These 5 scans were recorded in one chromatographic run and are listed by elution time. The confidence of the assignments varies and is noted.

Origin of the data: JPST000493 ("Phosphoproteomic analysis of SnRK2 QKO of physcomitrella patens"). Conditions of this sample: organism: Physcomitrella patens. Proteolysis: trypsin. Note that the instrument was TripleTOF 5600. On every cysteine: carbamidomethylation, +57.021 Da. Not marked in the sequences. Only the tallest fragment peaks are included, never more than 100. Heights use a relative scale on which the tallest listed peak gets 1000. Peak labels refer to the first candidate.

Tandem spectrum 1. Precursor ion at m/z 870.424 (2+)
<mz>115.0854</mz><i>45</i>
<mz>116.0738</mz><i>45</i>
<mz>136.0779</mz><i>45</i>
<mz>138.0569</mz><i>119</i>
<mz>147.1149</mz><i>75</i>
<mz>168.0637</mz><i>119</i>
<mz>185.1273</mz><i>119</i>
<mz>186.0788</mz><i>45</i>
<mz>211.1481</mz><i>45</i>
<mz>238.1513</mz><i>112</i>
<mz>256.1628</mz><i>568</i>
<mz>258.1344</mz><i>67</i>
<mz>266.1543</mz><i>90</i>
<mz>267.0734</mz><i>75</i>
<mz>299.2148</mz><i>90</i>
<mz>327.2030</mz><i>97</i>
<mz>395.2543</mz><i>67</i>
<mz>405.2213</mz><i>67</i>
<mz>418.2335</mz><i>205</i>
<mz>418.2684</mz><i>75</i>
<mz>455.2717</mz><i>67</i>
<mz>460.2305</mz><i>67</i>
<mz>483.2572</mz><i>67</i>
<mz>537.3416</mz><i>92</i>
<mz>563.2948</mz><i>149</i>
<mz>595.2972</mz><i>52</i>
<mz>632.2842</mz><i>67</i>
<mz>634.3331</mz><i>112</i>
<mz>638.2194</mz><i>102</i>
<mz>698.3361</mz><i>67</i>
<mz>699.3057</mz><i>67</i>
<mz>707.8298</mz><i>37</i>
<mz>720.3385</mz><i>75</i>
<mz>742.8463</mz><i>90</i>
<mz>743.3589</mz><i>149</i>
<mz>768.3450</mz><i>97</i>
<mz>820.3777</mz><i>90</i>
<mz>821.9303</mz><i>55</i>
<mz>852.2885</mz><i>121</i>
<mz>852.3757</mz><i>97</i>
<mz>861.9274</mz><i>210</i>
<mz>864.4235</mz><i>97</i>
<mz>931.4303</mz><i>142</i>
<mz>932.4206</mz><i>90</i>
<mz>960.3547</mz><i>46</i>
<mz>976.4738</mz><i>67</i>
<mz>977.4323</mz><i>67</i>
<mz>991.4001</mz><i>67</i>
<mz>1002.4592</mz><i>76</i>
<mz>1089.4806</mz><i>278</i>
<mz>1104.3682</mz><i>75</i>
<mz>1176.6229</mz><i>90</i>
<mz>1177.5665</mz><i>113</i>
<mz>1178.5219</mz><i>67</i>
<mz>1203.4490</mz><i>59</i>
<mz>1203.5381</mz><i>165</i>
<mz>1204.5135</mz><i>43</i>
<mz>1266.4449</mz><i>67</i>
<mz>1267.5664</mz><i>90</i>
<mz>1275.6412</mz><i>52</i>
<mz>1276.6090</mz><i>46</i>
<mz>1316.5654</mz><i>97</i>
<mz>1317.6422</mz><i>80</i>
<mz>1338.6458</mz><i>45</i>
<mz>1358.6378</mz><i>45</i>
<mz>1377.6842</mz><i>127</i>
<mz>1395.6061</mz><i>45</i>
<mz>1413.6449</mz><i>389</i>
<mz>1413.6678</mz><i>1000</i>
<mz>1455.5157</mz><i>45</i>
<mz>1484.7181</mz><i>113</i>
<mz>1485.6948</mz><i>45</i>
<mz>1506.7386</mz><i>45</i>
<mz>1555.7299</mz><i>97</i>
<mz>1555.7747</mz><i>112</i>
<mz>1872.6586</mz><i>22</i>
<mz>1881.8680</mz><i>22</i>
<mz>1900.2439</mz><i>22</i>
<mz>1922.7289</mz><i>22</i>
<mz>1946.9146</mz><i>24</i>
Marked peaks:
mz,ion
136.0779,imm. Y
147.1149,y1
185.1273,b2
238.1513,b3-H2O
256.1628,b3
327.2030,b4
405.2213,y3-H2O
483.2572,internal PLNSA
537.3416,b6
698.3361,y12-H2O²⁺
742.8463,y13²⁺
768.3450,y6
861.9274,parent-NH3²⁺
1002.4592,y8
1089.4806,y9
1203.5381,y10
1317.6422,b13
1413.6449,y12
1484.7181,y13
1555.7299,y14
Peptide candidates: {"AIAAPLNSAYTEDEFK": "99%"}
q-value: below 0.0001
Residues the ladder does not order: A1-I2, P5-L6, A9-Y10, T11-D13, E14-F15

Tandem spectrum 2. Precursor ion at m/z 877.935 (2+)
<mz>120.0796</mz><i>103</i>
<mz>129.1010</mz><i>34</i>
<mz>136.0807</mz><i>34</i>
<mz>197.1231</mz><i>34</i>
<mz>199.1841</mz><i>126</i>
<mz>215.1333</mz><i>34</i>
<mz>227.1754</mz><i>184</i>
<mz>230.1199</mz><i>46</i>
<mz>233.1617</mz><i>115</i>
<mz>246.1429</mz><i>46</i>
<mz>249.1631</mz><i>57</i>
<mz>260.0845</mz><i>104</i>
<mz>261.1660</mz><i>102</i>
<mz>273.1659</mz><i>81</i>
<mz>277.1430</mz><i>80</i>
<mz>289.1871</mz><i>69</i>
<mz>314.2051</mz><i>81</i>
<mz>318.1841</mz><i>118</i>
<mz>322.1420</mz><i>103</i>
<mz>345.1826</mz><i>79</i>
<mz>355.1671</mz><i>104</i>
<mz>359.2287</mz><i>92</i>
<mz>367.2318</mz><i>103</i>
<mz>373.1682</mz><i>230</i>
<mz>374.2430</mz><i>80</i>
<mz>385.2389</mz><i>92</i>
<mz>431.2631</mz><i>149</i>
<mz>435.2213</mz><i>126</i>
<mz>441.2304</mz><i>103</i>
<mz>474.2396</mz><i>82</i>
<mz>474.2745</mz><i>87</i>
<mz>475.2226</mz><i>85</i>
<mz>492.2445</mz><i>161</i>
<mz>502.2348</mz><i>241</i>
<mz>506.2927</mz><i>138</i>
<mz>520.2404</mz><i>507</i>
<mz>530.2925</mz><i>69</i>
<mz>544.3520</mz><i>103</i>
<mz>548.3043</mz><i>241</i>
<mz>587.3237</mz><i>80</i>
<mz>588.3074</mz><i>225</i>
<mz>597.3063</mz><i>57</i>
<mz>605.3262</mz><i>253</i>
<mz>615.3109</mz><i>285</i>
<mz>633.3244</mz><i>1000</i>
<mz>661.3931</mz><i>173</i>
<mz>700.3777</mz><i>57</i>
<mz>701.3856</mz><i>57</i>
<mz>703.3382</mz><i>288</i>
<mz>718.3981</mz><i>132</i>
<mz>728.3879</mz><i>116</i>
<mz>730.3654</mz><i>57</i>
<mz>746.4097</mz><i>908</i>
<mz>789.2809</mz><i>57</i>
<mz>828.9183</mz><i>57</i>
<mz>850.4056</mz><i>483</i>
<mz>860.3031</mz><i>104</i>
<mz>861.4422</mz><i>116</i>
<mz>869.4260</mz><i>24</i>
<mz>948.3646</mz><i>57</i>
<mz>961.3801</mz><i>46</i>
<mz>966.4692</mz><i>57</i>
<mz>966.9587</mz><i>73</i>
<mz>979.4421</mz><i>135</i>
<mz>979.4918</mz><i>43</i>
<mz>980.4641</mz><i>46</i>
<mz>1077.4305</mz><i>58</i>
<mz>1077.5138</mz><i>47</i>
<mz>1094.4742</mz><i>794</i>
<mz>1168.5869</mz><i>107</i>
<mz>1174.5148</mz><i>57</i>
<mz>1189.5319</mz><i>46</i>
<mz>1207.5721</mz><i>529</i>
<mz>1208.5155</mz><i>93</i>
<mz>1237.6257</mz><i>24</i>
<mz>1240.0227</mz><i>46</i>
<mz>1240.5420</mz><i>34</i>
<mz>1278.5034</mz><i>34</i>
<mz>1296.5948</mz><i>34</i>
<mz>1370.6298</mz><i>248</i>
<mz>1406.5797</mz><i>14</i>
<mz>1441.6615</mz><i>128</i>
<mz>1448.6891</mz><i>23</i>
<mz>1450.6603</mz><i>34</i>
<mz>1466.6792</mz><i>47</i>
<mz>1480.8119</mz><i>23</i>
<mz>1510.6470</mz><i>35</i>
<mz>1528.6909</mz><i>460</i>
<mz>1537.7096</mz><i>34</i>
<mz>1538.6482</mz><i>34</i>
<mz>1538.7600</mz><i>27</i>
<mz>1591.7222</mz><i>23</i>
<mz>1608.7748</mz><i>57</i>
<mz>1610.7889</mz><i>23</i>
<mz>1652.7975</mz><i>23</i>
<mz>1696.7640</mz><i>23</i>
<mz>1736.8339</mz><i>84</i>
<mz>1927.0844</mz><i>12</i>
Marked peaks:
mz,ion
120.0796,imm. F
129.1010,y1-H2O
199.1841,a2
227.1754,b2
289.1871,y3
314.2051,b3
322.1420,internal SAY
367.2318,b4-H2O
385.2389,b4
435.2213,internal ISAY
474.2745,y5
530.2925,b5-H2O
548.3043,b5
588.3074,y6
661.3931,b6
703.3382,y7
850.4056,y8
869.4260,parent-NH3²⁺
979.4421,y9
1077.4305,y10-NH3
1094.4742,y10
1189.5319,y11-H2O
1207.5721,y11
1370.6298,y12
1441.6615,y13
1448.6891,b13-H2O
1466.6792,b13
1528.6909,y14
1537.7096,b14
1591.7222,b15-NH3
1608.7748,b15
Peptide candidates: {"IISAYLDEFDNNAAAK": "99%"}
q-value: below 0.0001
Residues the ladder does not order: N12-A13

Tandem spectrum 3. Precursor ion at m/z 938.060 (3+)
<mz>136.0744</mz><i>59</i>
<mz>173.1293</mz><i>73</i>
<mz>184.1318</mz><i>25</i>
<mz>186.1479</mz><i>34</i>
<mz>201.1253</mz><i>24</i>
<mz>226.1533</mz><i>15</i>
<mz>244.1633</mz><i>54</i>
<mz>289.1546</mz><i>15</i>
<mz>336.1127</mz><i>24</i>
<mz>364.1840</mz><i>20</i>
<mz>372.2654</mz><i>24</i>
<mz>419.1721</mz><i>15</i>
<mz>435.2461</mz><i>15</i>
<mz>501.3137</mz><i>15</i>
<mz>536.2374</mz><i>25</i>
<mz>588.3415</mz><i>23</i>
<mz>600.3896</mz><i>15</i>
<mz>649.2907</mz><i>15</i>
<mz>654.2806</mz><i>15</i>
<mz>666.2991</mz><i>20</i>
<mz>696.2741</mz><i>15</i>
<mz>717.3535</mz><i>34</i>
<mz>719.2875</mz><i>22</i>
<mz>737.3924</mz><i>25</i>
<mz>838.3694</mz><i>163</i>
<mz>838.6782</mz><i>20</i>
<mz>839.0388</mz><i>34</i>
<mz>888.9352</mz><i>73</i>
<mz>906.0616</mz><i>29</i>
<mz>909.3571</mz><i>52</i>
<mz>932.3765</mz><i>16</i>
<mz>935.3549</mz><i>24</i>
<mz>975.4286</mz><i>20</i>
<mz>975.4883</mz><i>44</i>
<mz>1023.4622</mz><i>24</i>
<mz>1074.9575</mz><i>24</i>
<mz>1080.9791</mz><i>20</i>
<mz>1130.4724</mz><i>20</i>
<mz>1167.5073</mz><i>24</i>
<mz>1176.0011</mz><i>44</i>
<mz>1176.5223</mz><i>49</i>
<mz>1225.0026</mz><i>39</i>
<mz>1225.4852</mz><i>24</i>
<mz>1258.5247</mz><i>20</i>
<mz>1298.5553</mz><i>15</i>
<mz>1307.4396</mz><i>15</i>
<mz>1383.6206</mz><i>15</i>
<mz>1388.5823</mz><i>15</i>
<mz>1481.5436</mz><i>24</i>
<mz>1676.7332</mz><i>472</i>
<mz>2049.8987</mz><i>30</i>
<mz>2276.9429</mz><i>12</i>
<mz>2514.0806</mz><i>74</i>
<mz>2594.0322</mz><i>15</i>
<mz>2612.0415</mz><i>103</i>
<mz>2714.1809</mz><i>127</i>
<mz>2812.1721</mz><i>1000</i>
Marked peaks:
mz,ion
136.0744,imm. Y
173.1293,a2
201.1253,b2
244.1633,y2
364.1840,b3
372.2654,y3
536.2374,b5
588.3415,y5
666.2991,y11²⁺
932.3765,parent-NH3³⁺
1130.4724,y19-NH3²⁺
1167.5073,b11-H3PO4
1176.0011,y21-H3PO4²⁺
1225.0026,y21²⁺
1481.5436,b13
2049.8987,y18-H3PO4
2276.9429,y19
2514.0806,y22-H3PO4
2594.0322,y22-H2O
2612.0415,y22
2812.1721,parent
Peptide candidates: {"SLYGDEGYGS(ph)RTDNNQEEESEKPK": "60%", "SLYGDEGYGSRT(ph)DNNQEEESEKPK": "25%"}

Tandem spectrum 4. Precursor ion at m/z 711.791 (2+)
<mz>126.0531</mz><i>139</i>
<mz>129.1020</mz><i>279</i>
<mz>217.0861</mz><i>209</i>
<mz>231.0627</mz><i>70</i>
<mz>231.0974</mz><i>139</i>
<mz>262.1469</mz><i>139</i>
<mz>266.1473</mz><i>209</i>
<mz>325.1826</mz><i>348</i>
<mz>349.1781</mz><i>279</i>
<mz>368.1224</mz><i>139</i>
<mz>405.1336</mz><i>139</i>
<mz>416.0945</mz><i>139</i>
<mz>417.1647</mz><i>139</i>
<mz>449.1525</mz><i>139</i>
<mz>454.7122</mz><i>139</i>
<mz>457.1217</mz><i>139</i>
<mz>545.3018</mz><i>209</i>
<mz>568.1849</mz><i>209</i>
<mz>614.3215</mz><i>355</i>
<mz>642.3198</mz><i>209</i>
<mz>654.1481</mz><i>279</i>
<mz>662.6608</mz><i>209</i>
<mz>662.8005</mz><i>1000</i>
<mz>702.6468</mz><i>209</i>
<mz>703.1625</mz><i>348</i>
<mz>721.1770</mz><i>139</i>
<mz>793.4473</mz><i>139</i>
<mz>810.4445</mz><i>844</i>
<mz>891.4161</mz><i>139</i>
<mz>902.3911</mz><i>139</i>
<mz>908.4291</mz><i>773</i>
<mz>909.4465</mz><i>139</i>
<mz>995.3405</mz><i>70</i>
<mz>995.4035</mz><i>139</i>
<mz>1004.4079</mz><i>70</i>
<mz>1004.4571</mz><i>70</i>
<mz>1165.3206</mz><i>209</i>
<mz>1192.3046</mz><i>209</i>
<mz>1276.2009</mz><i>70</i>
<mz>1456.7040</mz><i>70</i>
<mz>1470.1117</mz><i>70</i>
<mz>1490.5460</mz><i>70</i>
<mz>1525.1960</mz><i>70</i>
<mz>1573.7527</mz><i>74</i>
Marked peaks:
mz,ion
262.1469,y2
349.1781,y3
368.1224,b3
454.7122,y8²⁺
545.3018,y5
614.3215,y6-H3PO4
662.8005,parent-H3PO4²⁺
810.4445,y8-H3PO4
908.4291,y8
Peptide candidates: {"S(ph)ISM(ox)PVS(ph)PVSSR": "75%", "SIS(ph)M(ox)PVS(ph)PVSSR": "20%"}

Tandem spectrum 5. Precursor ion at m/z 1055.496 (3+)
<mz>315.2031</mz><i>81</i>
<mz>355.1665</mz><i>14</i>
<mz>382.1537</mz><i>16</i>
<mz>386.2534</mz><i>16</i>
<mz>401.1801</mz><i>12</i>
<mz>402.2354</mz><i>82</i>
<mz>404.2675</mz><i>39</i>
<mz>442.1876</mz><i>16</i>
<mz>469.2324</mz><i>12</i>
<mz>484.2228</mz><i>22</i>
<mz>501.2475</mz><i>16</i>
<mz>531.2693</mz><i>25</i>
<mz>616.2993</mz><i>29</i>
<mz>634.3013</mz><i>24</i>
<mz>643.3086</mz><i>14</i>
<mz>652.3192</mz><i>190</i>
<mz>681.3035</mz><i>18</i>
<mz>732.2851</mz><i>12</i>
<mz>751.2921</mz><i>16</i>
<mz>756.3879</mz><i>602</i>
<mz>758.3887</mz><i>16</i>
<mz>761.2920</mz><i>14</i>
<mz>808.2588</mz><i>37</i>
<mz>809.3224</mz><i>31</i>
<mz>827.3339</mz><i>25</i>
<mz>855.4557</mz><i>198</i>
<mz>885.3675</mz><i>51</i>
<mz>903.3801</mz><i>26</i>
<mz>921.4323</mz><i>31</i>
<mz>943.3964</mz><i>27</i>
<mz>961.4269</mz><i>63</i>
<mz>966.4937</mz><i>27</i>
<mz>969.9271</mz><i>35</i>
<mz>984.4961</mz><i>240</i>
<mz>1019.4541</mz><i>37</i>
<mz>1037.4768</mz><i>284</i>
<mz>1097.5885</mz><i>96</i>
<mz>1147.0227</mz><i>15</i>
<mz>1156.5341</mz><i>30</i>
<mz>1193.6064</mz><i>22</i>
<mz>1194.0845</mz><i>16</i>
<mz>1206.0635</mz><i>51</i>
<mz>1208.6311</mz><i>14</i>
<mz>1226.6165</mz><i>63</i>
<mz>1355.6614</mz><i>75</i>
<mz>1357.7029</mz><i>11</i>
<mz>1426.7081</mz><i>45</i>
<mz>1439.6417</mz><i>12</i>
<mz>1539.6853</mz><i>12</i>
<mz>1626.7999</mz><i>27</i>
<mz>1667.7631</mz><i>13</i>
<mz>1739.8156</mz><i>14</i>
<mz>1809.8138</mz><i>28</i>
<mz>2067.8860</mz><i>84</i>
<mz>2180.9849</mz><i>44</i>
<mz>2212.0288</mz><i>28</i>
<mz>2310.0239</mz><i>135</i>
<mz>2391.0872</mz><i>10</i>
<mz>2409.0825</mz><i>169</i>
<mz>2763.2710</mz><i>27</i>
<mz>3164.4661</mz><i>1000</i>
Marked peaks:
mz,ion
315.2031,y3
402.2354,y4
531.2693,y5
756.3879,y7
761.2920,b7-H2O
855.4557,y8
961.4269,b18-NH3²⁺
966.4937,y9-H2O
969.9271,b18²⁺
984.4961,y9
1097.5885,y10
1193.6064,y22²⁺
1208.6311,y11-H2O
1226.6165,y11
1355.6614,y12
1426.7081,y13
1439.6417,b13
1626.7999,y15
1667.7631,b15
1809.8138,b17
2067.8860,b19
2180.9849,b20
2212.0288,b21-H3PO4
2310.0239,b21
2391.0872,b22-H2O
2409.0825,b22
2763.2710,b25
3164.4661,parent
Peptide candidates: {"VNEAS(ph)PTPPTHDLVEAAEELEVPQESPAK": "75%", "VNEASPT(ph)PPTHDLVEAAEELEVPQESPAK": "25%"}